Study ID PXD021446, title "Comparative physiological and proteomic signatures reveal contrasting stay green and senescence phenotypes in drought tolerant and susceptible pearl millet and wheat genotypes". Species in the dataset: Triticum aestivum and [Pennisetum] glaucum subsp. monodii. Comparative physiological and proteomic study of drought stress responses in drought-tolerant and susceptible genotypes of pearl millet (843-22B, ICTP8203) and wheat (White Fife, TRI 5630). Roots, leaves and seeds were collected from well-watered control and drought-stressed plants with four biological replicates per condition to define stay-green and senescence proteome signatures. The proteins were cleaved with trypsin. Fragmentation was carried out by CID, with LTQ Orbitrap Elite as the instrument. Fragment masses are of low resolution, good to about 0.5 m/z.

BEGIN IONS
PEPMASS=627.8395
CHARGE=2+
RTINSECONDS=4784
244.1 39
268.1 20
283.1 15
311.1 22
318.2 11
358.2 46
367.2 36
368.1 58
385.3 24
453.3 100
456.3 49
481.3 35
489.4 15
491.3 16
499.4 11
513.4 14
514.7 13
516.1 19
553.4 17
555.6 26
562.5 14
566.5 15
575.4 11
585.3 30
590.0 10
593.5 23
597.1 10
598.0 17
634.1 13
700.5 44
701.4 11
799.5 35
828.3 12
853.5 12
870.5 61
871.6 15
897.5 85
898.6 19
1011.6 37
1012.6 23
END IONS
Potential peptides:
- [+42.0106]-AATVAVDNLNPK [firm, 99%]
Modified residues: acetylation on the N-terminus; Calculated monoisotopic mass: 1253.6616 Da; Error: +2.3 ppm; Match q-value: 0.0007; Order not shown by the fragments: A1-V4, N8-L9, P11-K12
Peak labels: 244.1 y2, 358.2 y3, 385.3 b4, 453.3 y4-H2O, 456.3 b5, 562.5 y11-H2O^2+, 585.3 y5, 700.5 y6, 701.4 y6 M+1, 799.5 y7, 853.5 y8-NH3, 870.5 y8, 871.6 y8 M+1, 897.5 b9, 898.6 b9 M+1, 1011.6 b10, 1012.6 b10 M+1